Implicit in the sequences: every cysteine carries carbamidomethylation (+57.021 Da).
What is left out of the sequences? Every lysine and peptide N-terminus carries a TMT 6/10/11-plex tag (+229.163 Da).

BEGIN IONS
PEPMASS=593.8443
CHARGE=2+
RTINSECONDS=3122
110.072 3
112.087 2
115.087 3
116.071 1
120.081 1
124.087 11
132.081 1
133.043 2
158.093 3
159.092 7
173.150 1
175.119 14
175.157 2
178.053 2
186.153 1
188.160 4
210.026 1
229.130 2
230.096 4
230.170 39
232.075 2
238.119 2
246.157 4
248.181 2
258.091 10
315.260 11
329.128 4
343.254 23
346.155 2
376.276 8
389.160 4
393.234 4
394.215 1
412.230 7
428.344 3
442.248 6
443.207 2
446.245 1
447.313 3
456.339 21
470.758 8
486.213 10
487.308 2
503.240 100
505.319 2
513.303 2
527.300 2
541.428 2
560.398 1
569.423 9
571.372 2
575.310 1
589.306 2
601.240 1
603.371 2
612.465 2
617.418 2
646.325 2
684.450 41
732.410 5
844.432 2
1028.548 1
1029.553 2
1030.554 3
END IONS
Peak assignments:
m/z 175.119: y1 +R
m/z 246.157: y2 +A
m/z 503.240: y4 +PC
m/z 844.432: y7 +LID
m/z 343.254: b1 +L
m/z 456.339: b2 +L
m/z 569.423: b3 +I
m/z 684.450: b4 +D
m/z 158.093: y1-NH3
m/z 229.130: y2-NH3
m/z 389.160: y3-NH3
m/z 486.213: y4-NH3
m/z 601.240: y5-NH3
m/z 315.260: a1
m/z 428.344: a2
m/z 541.428: a3
m/z 230.096: PC-CO internal
m/z 232.075: CA internal
m/z 258.091: PC internal
m/z 329.128: PCA internal
m/z 112.087: imm R-NH3
m/z 133.043: imm C(cam)
m/z 230.170: intact tag
What it could be:
* LLIDPCAR (99%)
Molecular formula: C49[13C]4H92N13[15N]O14S
Monoisotopic mass: 1185.6743 Da
Share of listed intensity explained: 72%
Bond coverage: 6 of 7
Order taken from the database: P5-C6

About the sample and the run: Digestion protease: trypsin.